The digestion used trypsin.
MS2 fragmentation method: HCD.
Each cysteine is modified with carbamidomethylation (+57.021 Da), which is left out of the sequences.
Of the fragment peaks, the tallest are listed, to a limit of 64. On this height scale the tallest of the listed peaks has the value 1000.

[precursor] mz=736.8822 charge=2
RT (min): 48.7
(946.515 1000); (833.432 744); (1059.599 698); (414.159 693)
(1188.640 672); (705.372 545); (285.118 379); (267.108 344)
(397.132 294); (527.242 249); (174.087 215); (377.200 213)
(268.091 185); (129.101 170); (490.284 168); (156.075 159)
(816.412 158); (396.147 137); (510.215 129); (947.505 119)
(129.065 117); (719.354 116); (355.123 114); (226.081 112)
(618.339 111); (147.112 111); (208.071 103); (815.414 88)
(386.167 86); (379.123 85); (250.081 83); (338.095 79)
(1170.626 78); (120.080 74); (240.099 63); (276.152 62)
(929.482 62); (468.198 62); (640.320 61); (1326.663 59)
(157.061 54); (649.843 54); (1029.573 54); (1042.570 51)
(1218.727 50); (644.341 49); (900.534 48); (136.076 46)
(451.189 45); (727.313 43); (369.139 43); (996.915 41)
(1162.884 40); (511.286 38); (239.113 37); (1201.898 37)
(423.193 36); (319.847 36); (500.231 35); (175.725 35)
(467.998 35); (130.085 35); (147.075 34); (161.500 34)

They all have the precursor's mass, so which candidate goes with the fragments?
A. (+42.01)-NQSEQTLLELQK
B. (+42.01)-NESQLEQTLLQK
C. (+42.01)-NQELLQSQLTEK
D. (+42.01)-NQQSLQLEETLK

Answer: C

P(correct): 99%
What each peak is: {"y1": 147.11, "y2": 276.15, "y3": 377.20, "y4": 490.28, "y5": 618.34, "y6": 705.37, "y7": 833.43, "y8": 946.52, "y9": 1059.60, "y10": 1188.64, "b1": 157.06, "b2": 285.12, "b3": 414.16, "b4": 527.24, "b5": 640.32, "y1-H2O": 129.10, "y1-NH3": 130.09, "y7-H2O": 815.41, "y7-NH3": 816.41, "y8-NH3": 929.48, "y9-NH3": 1042.57, "y10-H2O": 1170.63, "y11-H2O 2+": 649.84, "b2-H2O": 267.11, "b2-NH3": 268.09, "b3-H2O": 396.15, "b3-NH3": 397.13, "b4-NH3": 510.22, "a1": 129.07, "a3": 386.17}